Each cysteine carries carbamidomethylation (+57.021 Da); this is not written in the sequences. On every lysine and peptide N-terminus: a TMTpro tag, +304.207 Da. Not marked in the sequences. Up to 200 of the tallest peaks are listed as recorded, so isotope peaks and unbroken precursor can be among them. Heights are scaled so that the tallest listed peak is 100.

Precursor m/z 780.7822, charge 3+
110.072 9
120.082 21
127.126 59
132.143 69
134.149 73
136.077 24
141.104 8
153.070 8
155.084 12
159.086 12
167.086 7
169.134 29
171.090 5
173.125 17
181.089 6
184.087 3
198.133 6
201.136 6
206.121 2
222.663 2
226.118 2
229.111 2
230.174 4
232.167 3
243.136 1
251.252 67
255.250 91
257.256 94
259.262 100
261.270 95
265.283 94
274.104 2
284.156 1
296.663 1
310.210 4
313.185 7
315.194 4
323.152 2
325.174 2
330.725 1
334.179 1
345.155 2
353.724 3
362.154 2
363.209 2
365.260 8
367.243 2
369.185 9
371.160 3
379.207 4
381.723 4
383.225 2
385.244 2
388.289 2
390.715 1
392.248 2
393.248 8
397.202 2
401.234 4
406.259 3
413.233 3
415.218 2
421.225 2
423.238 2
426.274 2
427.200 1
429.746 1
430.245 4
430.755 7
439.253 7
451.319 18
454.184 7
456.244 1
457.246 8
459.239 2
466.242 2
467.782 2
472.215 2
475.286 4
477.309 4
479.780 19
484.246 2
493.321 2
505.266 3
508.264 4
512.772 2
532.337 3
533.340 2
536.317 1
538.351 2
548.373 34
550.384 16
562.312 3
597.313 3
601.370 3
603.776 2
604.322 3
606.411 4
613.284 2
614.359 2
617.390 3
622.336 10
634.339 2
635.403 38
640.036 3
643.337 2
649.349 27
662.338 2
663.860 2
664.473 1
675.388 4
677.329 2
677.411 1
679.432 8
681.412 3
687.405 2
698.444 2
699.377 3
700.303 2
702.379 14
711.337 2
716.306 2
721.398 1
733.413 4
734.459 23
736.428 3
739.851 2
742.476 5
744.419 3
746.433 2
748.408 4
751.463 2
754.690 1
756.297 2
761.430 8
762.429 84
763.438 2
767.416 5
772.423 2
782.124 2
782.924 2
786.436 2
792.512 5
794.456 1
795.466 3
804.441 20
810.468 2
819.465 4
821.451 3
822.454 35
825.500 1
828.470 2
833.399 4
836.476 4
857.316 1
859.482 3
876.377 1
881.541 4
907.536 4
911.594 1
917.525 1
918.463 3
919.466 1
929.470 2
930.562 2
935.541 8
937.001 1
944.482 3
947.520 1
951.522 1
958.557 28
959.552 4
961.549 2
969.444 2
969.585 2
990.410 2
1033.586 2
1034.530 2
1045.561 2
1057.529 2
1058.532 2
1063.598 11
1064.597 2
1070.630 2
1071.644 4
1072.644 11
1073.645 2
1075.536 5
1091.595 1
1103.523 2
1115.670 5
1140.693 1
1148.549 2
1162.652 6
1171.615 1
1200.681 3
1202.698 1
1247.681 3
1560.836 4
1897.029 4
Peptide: SEAGLPVIEATSFVSPK
Confidence: 0.99
Monoisotopic mass: 2339.3234 Da; Precursor mass error: +0.6 ppm; Share of listed intensity explained: 28%; Bond coverage: 11 of 16; Precursor neutral mass: 2339.325 Da; Cleavage: one end was not made by the enzyme
Labelled peaks: imm F at 120.082, tag reporter at 127.126, tag reporter at 132.143, tag reporter at 134.149, int. LPV at 310.210, b1 at 392.248, int. IEAT at 415.218, int. PVIE at 439.253, y1 at 451.319, y2 at 548.373, y8-NH3 2+ at 562.312, y3-H2O at 617.390, y3 at 635.403, b4 at 649.349, b5-H2O at 744.419, b5 at 762.429, b5 13C at 763.438, b6 at 859.482, y5 at 881.541, a7 at 930.562, b7 at 958.557, b7 13C at 959.552, b8 at 1071.644, b9 at 1200.681

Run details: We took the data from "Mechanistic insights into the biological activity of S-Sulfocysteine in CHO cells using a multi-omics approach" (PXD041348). The biological material was derived from Cricetulus griseus. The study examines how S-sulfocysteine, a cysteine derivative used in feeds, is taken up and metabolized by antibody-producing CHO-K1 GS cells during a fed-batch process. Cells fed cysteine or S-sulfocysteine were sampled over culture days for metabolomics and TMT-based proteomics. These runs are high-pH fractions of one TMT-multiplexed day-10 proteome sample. The protease used was trypsin. What were the spectra measured on? timsTOF Pro.